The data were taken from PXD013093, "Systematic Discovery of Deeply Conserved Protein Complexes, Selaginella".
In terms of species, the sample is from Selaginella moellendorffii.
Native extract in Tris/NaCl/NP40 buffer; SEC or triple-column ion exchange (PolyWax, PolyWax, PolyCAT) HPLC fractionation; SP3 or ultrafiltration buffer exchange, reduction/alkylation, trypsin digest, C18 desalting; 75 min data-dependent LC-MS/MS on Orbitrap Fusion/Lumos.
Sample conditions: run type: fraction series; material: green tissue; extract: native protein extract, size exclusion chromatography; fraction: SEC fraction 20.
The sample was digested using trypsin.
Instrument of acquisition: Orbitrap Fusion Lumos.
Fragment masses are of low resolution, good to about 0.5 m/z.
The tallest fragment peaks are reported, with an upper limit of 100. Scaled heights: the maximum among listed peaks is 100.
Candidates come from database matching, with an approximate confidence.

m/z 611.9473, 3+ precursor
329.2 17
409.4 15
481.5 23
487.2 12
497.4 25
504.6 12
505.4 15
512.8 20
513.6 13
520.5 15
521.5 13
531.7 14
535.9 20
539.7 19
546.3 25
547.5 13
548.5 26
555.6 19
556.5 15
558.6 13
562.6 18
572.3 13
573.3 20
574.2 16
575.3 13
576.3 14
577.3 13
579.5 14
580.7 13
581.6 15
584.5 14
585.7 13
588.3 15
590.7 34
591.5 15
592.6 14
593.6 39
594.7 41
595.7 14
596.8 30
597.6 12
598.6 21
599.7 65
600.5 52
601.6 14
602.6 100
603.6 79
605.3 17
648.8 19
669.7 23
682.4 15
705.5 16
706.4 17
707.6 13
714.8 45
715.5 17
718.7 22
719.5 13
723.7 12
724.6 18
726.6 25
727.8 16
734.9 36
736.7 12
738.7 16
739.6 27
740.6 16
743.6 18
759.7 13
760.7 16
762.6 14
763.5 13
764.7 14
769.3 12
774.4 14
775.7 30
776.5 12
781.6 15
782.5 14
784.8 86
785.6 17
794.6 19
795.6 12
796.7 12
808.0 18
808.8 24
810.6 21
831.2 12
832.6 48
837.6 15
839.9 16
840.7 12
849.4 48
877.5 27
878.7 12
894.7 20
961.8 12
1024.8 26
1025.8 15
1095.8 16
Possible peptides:
1. HEMVLEAFDTDHYAR	0.98
Molecular formula: C80H116N22O26S
Theoretical neutral mass: 1832.8152 Da
Bond coverage: 9 of 14
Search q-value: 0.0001
Neutral mass: 1832.820 Da
Fragment annotation:
- y3, 409.4
- b4, 497.4
- y8^2, 512.8
- y4, 546.3
- y9^2, 548.5
- y11^2, 669.7
- b6, 739.6
- b6 13C, 740.6
- y6, 762.6
- y13^2, 784.8
- b7, 810.6
- y14^2, 849.4
- y7, 877.5
- y7 13C, 878.7